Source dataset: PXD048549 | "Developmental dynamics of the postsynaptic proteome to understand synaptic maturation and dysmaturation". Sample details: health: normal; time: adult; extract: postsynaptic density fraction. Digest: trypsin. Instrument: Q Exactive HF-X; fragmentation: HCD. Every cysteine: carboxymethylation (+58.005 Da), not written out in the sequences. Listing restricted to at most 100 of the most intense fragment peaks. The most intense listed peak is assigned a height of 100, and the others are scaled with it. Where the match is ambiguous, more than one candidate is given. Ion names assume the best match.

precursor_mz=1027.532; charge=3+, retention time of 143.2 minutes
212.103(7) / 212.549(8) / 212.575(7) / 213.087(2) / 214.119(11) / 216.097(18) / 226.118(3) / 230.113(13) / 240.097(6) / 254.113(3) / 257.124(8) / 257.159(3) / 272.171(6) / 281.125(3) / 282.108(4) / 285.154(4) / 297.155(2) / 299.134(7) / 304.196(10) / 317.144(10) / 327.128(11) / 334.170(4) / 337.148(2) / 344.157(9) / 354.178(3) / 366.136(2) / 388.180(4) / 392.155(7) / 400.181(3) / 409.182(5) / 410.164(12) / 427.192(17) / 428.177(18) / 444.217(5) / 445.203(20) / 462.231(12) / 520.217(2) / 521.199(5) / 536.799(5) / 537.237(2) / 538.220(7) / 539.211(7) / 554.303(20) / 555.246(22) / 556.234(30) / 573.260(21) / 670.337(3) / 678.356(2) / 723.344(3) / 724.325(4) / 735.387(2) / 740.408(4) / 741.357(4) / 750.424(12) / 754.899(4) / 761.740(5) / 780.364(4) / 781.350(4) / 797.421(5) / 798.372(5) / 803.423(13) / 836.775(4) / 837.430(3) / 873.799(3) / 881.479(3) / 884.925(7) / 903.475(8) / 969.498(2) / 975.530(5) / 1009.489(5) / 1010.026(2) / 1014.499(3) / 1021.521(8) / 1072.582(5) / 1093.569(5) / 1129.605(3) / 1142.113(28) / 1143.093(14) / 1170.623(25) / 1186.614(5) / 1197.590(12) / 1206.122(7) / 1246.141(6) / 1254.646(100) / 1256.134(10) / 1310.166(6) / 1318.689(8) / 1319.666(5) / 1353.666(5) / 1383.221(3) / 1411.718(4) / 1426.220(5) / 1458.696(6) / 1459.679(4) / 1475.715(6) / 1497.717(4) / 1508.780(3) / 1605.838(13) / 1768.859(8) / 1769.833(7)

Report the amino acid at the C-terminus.
Arginine, symbol R.

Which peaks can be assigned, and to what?
y5 (554.30), y7 (750.42), y9 (975.53), y10 (1072.58), y10++ (536.80), y11 (1129.61), y12 (1186.61), y14 (1411.72), y15 (1508.78), y15++ (754.90), y16 (1605.84), y16++ (803.42), y17++ (881.48), y21++ (1093.57), y22++ (1142.11), y23++ (1170.62), y24++ (1206.12), y25++ (1254.65), y26++ (1318.69), y28++ (1426.22), b2 (230.11), b3 (317.14), b4 (445.20), b5 (573.26), b7 (741.36), b8 (798.37), b14 (1475.72), y25-NH3++ (1246.14), y26-NH3++ (1310.17), b2-H2O (212.10), b2-NH3 (213.09), b3-H2O (299.13), b4-H2O (427.19), b4-NH3 (428.18), b5-H2O (555.25), b5-NH3 (556.23), b7-H2O (723.34), b7-NH3 (724.33), b8-H2O (780.36), b8-NH3 (781.35), b14-NH3 (1458.70), precursor-H2O+++ (1021.52), SQ internal (216.10), QP internal (226.12), QQ internal (257.12), QPA internal (297.16), SQQ internal (344.16), QQP internal (354.18)

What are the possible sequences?
QTSQQPAGPPAQQRPPPQGGPPQPVPGPQR, 99%

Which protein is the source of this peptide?
Synapsin-1 (SYN1, U3EAG2, Callithrix jacchus), residues 447 to 476.

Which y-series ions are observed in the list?
y5, y7, y9, y10, y11, y12, y14, y15, y16, y17, y21, y22, y23, y24, y25, y26 and y28.